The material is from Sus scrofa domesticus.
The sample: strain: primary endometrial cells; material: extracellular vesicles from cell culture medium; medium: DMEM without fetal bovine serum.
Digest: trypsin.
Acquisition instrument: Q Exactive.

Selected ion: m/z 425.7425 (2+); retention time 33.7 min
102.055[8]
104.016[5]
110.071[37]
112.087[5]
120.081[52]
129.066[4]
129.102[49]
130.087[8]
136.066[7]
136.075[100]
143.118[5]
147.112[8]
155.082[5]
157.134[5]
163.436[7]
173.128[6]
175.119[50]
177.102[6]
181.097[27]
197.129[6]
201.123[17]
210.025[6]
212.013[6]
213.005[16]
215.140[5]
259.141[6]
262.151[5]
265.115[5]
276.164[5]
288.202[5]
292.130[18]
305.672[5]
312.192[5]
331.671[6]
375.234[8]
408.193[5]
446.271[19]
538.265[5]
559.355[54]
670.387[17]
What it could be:
1. YQLAVTR	0.98
Theoretical neutral mass: 849.4709 Da; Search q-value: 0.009; Precursor neutral mass: 849.470 Da
Ion assignments: immonium R-NH3 (112.087), immonium Y (136.075), int. VT-CO (173.128), y1 (175.119), int. VT (201.123), y2-NH3 (259.141), y2 (276.164), b2 (292.130), y3 (375.234), y4 (446.271), y5 (559.355), y6-NH3 (670.387)